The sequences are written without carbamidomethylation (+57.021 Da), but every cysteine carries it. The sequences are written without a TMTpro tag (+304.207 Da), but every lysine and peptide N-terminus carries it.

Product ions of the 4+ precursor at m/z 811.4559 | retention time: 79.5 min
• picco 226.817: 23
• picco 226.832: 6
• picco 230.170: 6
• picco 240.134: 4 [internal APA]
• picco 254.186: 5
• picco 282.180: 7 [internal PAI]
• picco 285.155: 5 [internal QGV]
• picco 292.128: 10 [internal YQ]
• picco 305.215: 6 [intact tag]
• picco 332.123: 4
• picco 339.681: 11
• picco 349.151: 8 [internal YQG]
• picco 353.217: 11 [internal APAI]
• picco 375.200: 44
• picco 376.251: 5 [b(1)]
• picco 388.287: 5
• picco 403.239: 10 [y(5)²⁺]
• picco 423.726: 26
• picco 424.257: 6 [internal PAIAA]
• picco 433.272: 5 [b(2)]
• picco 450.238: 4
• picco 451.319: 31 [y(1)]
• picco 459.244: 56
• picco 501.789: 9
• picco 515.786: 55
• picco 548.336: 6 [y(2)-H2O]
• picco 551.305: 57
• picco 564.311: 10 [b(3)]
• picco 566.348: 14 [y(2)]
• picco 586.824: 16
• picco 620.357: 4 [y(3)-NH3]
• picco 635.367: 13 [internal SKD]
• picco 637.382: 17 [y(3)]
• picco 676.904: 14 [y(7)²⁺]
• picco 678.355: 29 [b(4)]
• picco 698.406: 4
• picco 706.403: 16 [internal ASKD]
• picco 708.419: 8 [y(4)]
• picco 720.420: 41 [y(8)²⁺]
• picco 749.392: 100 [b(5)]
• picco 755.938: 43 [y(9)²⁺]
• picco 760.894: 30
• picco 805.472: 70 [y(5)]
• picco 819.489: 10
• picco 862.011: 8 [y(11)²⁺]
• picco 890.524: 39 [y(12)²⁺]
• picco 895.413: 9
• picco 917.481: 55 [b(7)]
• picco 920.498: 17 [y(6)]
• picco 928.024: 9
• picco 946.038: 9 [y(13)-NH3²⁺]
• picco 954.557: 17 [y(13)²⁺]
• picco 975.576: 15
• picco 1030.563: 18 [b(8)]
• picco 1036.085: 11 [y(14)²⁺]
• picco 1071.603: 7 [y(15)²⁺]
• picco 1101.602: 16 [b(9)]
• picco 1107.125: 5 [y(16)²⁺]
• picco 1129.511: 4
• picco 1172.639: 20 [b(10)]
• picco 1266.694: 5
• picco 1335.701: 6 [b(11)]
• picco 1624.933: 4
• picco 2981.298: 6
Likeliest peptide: AGMNAPAIAAYQGVLASKDPAADK, probability 99%
Molecular formula: C125[13C]21H239N31[15N]6O42S | Monoisotopic mass: 3241.7951 Da | Share of listed intensity explained: 63% | Bonds covered: 21 of 23 | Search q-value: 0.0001 | Protein: Adventurous gliding motility protein U (agmU, Q6MPL7) | Protein positions: 722-745 | Species: Bdellovibrio bacteriovorus | Order not fixed by the main ion series: P6-A7, V14-L15

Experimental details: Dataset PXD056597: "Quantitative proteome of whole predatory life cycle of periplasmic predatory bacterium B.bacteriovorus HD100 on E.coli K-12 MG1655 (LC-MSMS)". The sample was prepared from Bdellovibrio bacteriovorus HD100. The sample: strain: HD100 and K-12 MG1655; material: cell pellet; genotype: wild type; medium: Ca/HEPES buffer. Proteins were proteolysed with trypsin. Spectra from Orbitrap Fusion Lumos.